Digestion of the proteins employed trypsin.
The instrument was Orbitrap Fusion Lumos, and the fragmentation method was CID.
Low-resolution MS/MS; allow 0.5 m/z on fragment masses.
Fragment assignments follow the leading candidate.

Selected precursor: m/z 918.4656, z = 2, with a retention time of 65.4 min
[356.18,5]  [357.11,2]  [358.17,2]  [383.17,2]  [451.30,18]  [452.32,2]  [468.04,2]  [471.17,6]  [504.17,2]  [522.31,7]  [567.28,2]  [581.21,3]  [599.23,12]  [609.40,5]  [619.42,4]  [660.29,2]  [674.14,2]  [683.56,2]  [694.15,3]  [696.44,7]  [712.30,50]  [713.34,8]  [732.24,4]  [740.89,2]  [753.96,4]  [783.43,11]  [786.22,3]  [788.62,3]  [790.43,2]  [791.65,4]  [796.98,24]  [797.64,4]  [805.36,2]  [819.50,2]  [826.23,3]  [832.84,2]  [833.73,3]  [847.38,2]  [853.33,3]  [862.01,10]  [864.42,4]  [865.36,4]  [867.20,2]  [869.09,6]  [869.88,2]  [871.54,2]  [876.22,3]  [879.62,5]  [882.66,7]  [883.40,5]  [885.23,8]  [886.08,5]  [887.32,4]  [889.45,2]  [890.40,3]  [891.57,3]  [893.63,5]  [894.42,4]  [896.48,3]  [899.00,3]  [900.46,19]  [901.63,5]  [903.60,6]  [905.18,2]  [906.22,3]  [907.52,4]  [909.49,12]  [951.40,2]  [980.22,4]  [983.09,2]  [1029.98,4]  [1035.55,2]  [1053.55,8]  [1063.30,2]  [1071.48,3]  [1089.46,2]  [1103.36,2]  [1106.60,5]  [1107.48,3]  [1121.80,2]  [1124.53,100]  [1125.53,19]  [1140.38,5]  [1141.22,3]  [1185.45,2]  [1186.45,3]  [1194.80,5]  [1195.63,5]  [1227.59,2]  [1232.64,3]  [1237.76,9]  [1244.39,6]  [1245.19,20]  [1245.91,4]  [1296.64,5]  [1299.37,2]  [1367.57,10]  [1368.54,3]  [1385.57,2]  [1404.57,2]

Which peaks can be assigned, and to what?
{"y1 +K[+304.2071]": 451.30, "y2 +A": 522.31, "y3 +S": 609.40, "y4 +S": 696.44, "y5 +S": 783.43, "y8 +PDE": 1124.53, "y9 +L": 1237.76, "y13^2": 862.01, "b3 +[+42.0106]-AEL": 356.18, "b4 +D": 471.17, "b5 +Q": 599.23, "b6 +L": 712.30, "b9 +PDE": 1053.55, "b10 +S": 1140.38, "b11 +S": 1227.59, "b13 +SA": 1385.57, "y8-18": 1106.60, "b5-18": 581.21, "b13-18": 1367.57, "precursor-18^2": 909.49, "y1+i": 452.32, "b6+i": 713.34, "y8+i": 1125.53, "b10+i": 1141.22}

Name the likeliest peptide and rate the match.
{"[+42.0106]-AELDQLPDESSSAK[+304.2071]": "99%"}

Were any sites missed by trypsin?
Missed cleavages: none.

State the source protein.
Protein lin-9 homolog (LIN9, Q5TKA1), residues 2 to 15.

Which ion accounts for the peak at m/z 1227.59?
Assignment for m/z 1227.59: b11, i.e. the first 11 residues (AELDQLPDESS), charge 1+.